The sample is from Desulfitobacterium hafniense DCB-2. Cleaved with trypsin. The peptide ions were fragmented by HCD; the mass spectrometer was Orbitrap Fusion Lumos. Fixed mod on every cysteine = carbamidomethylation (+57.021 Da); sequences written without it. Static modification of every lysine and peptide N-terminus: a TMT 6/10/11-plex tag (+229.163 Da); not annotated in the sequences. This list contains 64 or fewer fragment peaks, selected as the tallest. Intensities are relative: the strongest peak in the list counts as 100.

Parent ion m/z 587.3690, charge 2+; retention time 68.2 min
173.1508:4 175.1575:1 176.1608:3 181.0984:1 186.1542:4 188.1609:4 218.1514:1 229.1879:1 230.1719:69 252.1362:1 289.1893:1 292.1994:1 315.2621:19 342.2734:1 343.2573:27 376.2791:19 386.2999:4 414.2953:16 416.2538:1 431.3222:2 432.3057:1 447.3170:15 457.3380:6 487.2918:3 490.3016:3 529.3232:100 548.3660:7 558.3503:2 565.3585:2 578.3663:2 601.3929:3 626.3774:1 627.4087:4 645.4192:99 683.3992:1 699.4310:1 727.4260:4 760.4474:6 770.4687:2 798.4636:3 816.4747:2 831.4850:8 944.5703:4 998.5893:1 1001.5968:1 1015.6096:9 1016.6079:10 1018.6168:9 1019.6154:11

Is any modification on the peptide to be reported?
Negative.

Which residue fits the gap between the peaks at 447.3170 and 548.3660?
gap=101.0490; residue=threonine (T); residue mass=101.0477

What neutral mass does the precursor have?
Applying (m/z − 1.00728) × 2 yields 1172.723 Da.

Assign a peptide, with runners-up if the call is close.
{"LADPTAK": "secure, 99%"}

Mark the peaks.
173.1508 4 ?
175.1575 1 ?
176.1608 3 ?
181.0984 1 ?
186.1542 4 ?
188.1609 4 ?
218.1514 1 ?
229.1879 1 ?
230.1719 69 cleaved tag
252.1362 1 ?
289.1893 1 ?
292.1994 1 ?
315.2621 19 a1
342.2734 1 ?
343.2573 27 b1
376.2791 19 y1
386.2999 4 a2
414.2953 16 b2
416.2538 1 ?
431.3222 2 ?
432.3057 1 ?
447.3170 15 y2
457.3380 6 ?
487.2918 3 ?
490.3016 3 ?
529.3232 100 b3
548.3660 7 y3
558.3503 2 ?
565.3585 2 ?
578.3663 2 precursor-18^2+
601.3929 3 ?
626.3774 1 b4
627.4087 4 y4-18
645.4192 99 y4
683.3992 1 ?
699.4310 1 a5
727.4260 4 b5
760.4474 6 y5
770.4687 2 a6
798.4636 3 b6
816.4747 2 ?
831.4850 8 y6
944.5703 4 ?
998.5893 1 ?
1001.5968 1 ?
1015.6096 9 ?
1016.6079 10 ?
1018.6168 9 ?
1019.6154 11 ?